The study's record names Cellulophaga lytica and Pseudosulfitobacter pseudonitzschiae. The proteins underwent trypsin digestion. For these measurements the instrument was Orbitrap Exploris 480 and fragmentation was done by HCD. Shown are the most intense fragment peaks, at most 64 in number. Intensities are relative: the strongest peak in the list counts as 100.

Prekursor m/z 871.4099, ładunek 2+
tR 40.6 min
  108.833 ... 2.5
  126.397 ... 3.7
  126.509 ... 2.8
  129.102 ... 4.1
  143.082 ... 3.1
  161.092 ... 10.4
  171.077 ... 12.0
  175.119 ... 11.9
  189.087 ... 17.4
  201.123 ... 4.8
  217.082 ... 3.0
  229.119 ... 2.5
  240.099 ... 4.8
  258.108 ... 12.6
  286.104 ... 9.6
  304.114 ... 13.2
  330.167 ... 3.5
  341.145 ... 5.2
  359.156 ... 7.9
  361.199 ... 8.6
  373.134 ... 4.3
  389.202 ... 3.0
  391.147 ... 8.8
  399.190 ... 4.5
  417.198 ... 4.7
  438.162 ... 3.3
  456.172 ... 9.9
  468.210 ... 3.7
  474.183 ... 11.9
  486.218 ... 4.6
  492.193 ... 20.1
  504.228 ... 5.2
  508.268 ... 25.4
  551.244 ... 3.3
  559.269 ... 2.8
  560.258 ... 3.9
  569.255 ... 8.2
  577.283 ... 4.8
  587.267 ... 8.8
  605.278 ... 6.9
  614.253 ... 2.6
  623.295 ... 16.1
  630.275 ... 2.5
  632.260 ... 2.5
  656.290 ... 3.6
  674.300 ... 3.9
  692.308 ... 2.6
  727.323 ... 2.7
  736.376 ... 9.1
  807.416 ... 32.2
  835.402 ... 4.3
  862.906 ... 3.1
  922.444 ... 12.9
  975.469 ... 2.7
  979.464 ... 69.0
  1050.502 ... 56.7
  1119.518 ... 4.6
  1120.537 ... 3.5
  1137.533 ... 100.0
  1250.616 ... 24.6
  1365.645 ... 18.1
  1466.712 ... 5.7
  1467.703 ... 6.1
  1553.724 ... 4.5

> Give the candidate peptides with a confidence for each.
TSSTDLSAGDALDFWR
Conf.: 99%

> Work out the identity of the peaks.
| m/z | ion |
|---|---|
| 161.09 | a2 |
| 171.08 | b2-H2O |
| 175.12 | y1 |
| 189.09 | b2 |
| 201.12 | internal LS |
| 217.08 | internal TD |
| 229.12 | internal DL |
| 258.11 | b3-H2O |
| 286.10 | internal STD-H2O |
| 304.11 | internal STD |
| 330.17 | internal TDL |
| 359.16 | b4-H2O |
| 361.20 | y2 |
| 391.15 | internal SSTD |
| 417.20 | internal STDL |
| 474.18 | b5-H2O |
| 492.19 | b5 |
| 508.27 | y3 |
| 577.28 | a6 |
| 587.27 | b6-H2O |
| 605.28 | b6 |
| 623.30 | y4 |
| 674.30 | b7-H2O |
| 692.31 | b7 |
| 736.38 | y5 |
| 807.42 | y6 |
| 922.44 | y7 |
| 979.46 | y8 |
| 1050.50 | y9 |
| 1119.52 | b12 |
| 1137.53 | y10 |
| 1250.62 | y11 |
| 1365.65 | y12 |
| 1553.72 | y14 |